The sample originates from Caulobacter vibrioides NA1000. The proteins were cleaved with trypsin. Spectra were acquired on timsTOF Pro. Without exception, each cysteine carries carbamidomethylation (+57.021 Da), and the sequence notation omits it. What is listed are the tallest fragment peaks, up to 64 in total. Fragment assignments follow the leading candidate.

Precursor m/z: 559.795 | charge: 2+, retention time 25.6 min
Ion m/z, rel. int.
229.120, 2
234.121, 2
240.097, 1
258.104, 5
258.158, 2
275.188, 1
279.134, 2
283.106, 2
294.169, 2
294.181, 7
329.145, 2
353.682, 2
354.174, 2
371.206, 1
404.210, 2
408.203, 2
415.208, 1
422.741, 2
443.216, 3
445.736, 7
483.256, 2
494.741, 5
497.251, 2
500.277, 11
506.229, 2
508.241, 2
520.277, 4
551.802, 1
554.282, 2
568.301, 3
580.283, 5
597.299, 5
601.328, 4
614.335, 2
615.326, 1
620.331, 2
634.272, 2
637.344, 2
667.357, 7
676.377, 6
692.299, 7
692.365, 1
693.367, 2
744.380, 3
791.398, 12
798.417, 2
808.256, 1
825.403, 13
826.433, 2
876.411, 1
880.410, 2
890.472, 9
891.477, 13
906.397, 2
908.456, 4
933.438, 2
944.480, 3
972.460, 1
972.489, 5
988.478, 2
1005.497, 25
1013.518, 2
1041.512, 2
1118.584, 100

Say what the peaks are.
y2: 294.181
y4: 520.277
y5: 676.377
y6: 791.398
y7: 890.472
y7++: 445.736
y8: 1005.497
b2: 229.120
b4: 443.216
b7: 825.403
b8: 972.489
y8-NH3: 988.478
y8-NH3++: 494.741
b7-H2O++: 404.210
a8: 944.480
precursor: 1118.584
int. VDR: 371.206

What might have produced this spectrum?
LDVDRPEFK - firm

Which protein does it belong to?
NeuB-family N-acetylneuraminate synthase (CCNA_02961, A0A0H3CBW2), residues 69 to 77.

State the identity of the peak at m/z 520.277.
mz=520.277; ion=y4; description=the last 4 residues (PEFK), charge 1+

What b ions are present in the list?
b2, b4, b7 and b8.